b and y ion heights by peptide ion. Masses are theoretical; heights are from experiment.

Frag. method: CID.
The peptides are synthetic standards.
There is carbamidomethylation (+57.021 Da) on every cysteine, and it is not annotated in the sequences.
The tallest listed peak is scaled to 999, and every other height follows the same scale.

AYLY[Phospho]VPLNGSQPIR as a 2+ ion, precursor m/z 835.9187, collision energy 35
348.192 30 b3
385.256 120 y3
386.209 10 y7^2
491.277 10 y9^2
513.314 20 y4
591.221 200 b4
600.346 10 y5
657.368 100 y6
662.326 100 y11^2
690.290 549 b5
718.869 110 y12^2
771.411 80 y7
787.343 20 b6
800.400 10 y13^2
884.495 10 y8
900.427 60 b7
981.548 999 y9
1014.470 70 b8
1071.491 10 b9
1080.616 180 y10
1158.523 20 b10
1286.582 110 b11
1323.646 70 y11
1496.719 30 b13

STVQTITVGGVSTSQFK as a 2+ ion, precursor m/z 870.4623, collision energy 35
294.181 30 y2
416.214 10 b4
422.240 20 y3
509.272 110 y4
517.262 20 b5
555.793 20 y11^2
610.320 100 y5
612.335 140 y12^2
630.346 60 b6
697.352 360 y6
726.888 50 y14^2
731.393 30 b7
776.422 80 y15^2
796.420 80 y7
826.946 20 y16^2
830.462 100 b8
853.441 380 y8
887.483 30 b9
910.463 999 y9
944.505 30 b10
1009.531 180 y10
1043.573 90 b11
1110.579 549 y11
1130.605 30 b12
1223.663 90 y12
1231.653 10 b13
1318.685 20 b14
1324.711 70 y13
1446.743 20 b15
1593.812 40 b16

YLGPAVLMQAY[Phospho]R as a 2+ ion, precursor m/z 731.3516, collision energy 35
277.155 40 b2
334.176 40 b3
418.149 80 y2
431.229 140 b4
480.722 40 y7^2
489.186 170 y3
502.266 70 b5
516.241 70 y8^2
564.767 330 y9^2
593.278 999 y10^2
601.334 350 b6
617.244 180 y4
649.820 100 y11^2
714.419 380 b7
748.285 480 y5
845.459 110 b8
861.369 789 y6
960.437 200 y7
973.518 80 b9
1031.474 390 y8
1044.555 50 b10
1128.527 140 y9
1185.549 390 y10
1287.584 50 b11
1298.633 10 y11

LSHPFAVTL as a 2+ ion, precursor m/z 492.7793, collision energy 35
201.123 30 b2
233.150 609 y2
327.174 20 b6^2
332.218 60 y3
338.182 50 b3
376.708 20 b7^2
403.255 20 y4
427.232 669 b8^2
436.237 70 y8^2
582.303 40 b5
647.376 60 y6
653.341 140 b6
752.409 999 b7
853.457 480 b8

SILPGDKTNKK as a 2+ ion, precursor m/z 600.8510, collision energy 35
201.123 190 b2
314.207 110 b3
395.725 20 y7^2
444.251 959 y8^2
490.298 40 y4
500.793 569 y9^2
527.798 10 b10^2
557.335 10 y10^2
583.309 110 b6
618.393 140 y5
733.420 20 y6
790.442 70 y7
812.451 10 b8
887.495 999 y8
926.494 20 b9
1000.579 80 y9
1054.589 120 b10

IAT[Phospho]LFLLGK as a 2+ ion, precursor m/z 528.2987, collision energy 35
185.128 70 b2
204.134 70 y2
317.218 70 y3
366.142 50 b3
430.302 110 y4
471.757 20 y8^2
479.227 999 b4
577.371 220 y5
626.295 10 b5
690.455 90 y6
852.463 10 b7
871.469 210 y7
942.506 70 y8

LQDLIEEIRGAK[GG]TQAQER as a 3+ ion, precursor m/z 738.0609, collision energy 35
242.150 60 b2
304.162 10 y2
357.177 140 b3
432.220 30 y3
470.261 80 b4
487.754 30 y7^2
503.257 70 y4
551.784 40 y9^2
555.811 40 b9^2
583.345 50 b5
584.322 40 b10^2
619.841 30 b11^2
629.834 130 y10^2
631.316 80 y5
686.376 120 y11^2
712.388 40 b6
732.363 40 y6
750.898 180 y12^2
791.433 30 b13^2
815.419 529 y13^2
841.430 40 b7
855.463 30 b14^2
871.961 320 y14^2
890.981 40 b15^2
928.503 220 y15^2
954.514 40 b8
974.501 40 y7
986.016 999 y16^2
1019.532 30 b17^2
1050.046 50 y17^2
1102.560 30 y9
1110.615 20 b9
1238.674 30 b11

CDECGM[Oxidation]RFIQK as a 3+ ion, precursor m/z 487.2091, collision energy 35
147.113 66 y1
268.166 26 y4^2
275.171 66 y2
276.065 223 b2
346.216 92 y5^2
388.255 158 y3
405.107 237 b3
419.734 92 y6^2
448.245 907 y7^2
463.152 66 b7^2
528.260 592 y8^2
535.324 53 y4
536.686 105 b8^2
565.138 39 b4
593.228 999 b9^2
622.160 26 b5
650.295 855 y10^2
657.257 237 b10^2
1072.365 26 b8
1185.449 26 b9

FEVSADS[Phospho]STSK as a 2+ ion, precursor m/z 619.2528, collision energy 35
234.145 20 y2
277.118 949 b2
376.187 260 b3
388.147 30 y7^2
463.219 100 b4
481.197 80 y9^2
534.256 80 b5
545.719 40 y10^2
589.223 160 y5
649.283 90 b6
704.250 280 y6
775.287 220 y7
862.319 889 y8
961.387 999 y9
1090.430 70 y10
1091.393 20 b10